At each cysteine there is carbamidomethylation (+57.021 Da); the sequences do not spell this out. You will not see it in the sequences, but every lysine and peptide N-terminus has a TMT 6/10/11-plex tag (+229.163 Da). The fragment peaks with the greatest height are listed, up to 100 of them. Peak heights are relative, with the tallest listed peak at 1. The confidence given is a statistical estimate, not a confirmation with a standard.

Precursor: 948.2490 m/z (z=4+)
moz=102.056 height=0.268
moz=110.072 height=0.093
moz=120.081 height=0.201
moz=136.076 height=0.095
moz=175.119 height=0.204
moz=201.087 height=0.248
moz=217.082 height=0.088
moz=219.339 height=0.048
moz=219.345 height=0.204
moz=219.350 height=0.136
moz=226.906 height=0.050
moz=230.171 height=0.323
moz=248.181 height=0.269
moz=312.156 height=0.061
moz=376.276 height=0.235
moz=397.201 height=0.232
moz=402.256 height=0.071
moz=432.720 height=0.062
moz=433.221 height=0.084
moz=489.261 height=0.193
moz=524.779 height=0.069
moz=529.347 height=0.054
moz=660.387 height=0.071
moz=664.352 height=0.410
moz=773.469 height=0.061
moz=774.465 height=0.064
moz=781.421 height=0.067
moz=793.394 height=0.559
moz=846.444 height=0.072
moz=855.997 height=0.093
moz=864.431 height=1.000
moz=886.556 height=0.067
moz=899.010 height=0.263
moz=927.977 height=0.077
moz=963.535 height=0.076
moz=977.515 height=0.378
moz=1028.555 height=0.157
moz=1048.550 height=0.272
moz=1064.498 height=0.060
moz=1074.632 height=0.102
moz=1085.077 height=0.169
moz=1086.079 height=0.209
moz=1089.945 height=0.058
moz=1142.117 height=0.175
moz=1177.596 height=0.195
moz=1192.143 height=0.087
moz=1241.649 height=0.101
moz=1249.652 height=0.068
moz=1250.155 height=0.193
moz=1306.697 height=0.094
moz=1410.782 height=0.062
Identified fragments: 175.119 = y1 +R | 529.347 = y4 +QLL | 402.256 = b2 +TA | 664.352 = b4 +FD | 793.394 = b5 +E | 864.431 = b6 +A | 977.515 = b7 +I | 1048.550 = b8 +A | 1177.596 = b9 +E | 1241.649 = y19-H2O(2+) | 201.087 = int(EA) | 217.082 = int(DT) | 102.056 = immonium E | 120.081 = immonium F | 136.076 = immonium Y | 230.171 = tag ion
Candidates, best first: {"TAFDEAIAELDTLNEDSYKDSTLIM[+15.9949]QLLR": "90%"}
Modifications: oxidation on M25 | Formula: C160[13C]8H271N37[15N]2O57S | Monoisotopic mass: 3788.9436 Da | Bond coverage: 9 of 28 | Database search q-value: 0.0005 | Precursor neutral mass: 3788.967 Da | Order not fixed by the main ion series: T1-A2, F3-D4, L10-M25, Q26-L28

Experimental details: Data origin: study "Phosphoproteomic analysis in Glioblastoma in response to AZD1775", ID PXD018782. Sample origin: Homo sapiens. Proteolysis was carried out with trypsin. The data were collected using HCD fragmentation.